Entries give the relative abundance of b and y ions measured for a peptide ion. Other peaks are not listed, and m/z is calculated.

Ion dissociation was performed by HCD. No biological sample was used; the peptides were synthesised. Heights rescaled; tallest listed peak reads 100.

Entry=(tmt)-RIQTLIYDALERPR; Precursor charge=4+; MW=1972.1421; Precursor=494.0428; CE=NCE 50
peak m/z int assignment
1 175.119 100 y1
2 193.639 35 b1++
3 214.640 18 y3++
4 250.181 6 b2++
5 272.172 77 y2
6 279.161 3 y4++
7 314.211 15 b3++
8 335.703 12 y5++
9 364.734 54 b4++
10 371.222 48 y6++
11 386.271 21 b1
12 421.276 66 b5++
13 428.273 10 y3
14 428.735 5 y7++
15 477.819 34 b6++
16 499.355 38 b2
17 510.267 13 y8++
18 557.315 11 y4
19 616.864 29 b8++
20 670.399 7 y5
21 728.462 18 b4
22 741.437 11 y6
23 841.546 29 b5
24 856.464 4 y7
25 954.630 8 b6
26 1019.527 4 y8
27 1232.720 5 b8
//

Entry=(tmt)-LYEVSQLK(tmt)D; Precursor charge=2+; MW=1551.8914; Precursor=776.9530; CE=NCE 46
peak m/z int assignment
1 343.254 70 b1
2 491.303 25 y2
3 506.318 46 b2
4 604.387 15 y3
5 635.360 100 b3
6 732.445 4 y4
7 734.429 27 b4
8 819.477 12 y5
9 821.461 21 b5
10 918.546 5 y6
11 949.519 12 b6
12 1047.588 2 y7
13 1062.603 3 b7
14 1210.652 2 y8
//

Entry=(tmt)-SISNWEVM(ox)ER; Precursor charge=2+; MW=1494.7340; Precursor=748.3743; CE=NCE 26
peak m/z int assignment
1 175.119 79 y1
2 304.162 10 y2
3 317.202 42 b1
4 430.286 33 b2
5 451.197 6 y3
6 517.318 15 b3
7 550.265 40 y4
8 631.361 27 b4
9 679.308 8 y5
10 817.441 28 b5
11 865.387 9 y6
12 946.483 100 b6
13 979.430 10 y7
14 1045.552 54 b7
15 1066.462 30 y8
16 1179.546 21 y9
17 1192.587 15 b8
18 1321.630 32 b9
//

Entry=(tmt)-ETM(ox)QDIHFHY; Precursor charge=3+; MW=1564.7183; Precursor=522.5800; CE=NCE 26
peak m/z int assignment
1 182.081 69 y1
2 302.137 48 y4++
3 319.140 53 y2
4 358.679 79 y5++
5 359.213 8 b1
6 416.193 9 y6++
7 460.260 67 b2
8 466.208 51 y3
9 480.222 9 y7++
10 550.766 84 b7++
11 553.740 4 y8++
12 603.267 100 y4
13 604.264 30 y9++
14 607.296 79 b3
15 624.300 64 b8++
16 692.829 86 b9++
17 716.352 50 y5
18 735.354 14 b4
19 831.378 44 y6
20 850.381 94 b5
21 959.437 16 y7
22 963.465 28 b6
23 1100.524 3 b7
24 1247.593 5 b8
//

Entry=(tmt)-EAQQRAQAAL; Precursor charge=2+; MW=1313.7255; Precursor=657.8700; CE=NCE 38
peak m/z int assignment
1 132.102 24 y1
2 203.139 29 y2
3 274.176 7 y3
4 359.213 87 b1
5 421.738 71 b5++
6 430.250 49 b2
7 443.249 16 y8++
8 457.256 34 b6++
9 521.286 89 b7++
10 556.804 100 b8++
11 558.308 84 b3
12 592.323 100 b9++
13 629.373 14 y6
14 686.367 45 b4
15 757.432 18 y7
16 842.468 5 b5
17 885.490 20 y8
18 913.505 6 b6
19 956.527 76 y9
20 1041.564 6 b7
21 1112.601 4 b8
//

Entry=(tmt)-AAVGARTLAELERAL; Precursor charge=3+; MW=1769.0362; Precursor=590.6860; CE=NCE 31
peak m/z int assignment
1 132.102 10 y1
2 203.139 8 y2
3 301.207 9 b1
4 359.240 21 y3
5 372.244 4 b2
6 378.240 35 b6++
7 428.764 9 b7++
8 471.313 4 b3
9 488.283 7 y4
10 520.824 7 b9++
11 528.334 7 b4
12 585.346 100 b10++
13 586.343 12 y10++
14 599.371 7 b5
15 601.367 26 y5
16 641.888 29 b11++
17 650.373 5 y12++
18 699.907 4 y13++
19 706.409 36 b12++
20 730.409 12 y6
21 735.425 9 y14++
22 801.446 20 y7
23 914.531 10 y8
24 1015.578 11 y9
//

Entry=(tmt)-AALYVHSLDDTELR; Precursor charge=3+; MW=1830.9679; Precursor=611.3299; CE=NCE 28
peak m/z int assignment
1 175.119 13 y1
2 288.203 49 y2
3 301.207 3 b1
4 372.244 7 b2
5 417.246 2 y3
6 442.763 81 b6++
7 485.328 33 b3
8 486.279 61 b7++
9 518.293 28 y4
10 542.821 7 b8++
11 543.265 82 y9++
12 592.799 7 y10++
13 600.335 25 b9++
14 633.320 20 y5
15 648.392 87 b4
16 657.848 23 b10++
17 674.331 2 y11++
18 708.372 4 b11++
19 747.460 100 b5
20 748.347 22 y6
21 772.893 18 b12++
22 829.435 2 b13++
23 861.431 29 y7
24 884.519 1 b6
25 948.463 71 y8
26 1085.522 15 y9
//

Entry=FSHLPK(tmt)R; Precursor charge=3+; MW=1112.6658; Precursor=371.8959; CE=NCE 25
peak m/z int assignment
1 175.119 7 y1
2 235.108 6 b2
3 315.218 38 y3++
4 371.760 47 y4++
5 372.167 4 b3
6 440.290 72 y5++
7 470.284 1 b6++
8 483.806 100 y6++
9 629.430 4 y3
//

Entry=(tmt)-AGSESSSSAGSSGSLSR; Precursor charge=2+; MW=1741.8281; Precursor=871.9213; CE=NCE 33
peak m/z int assignment
1 175.119 50 y1
2 301.207 100 b1
3 574.303 100 b4
4 993.469 50 b9
5 1169.539 100 y13
6 1442.635 100 y16
//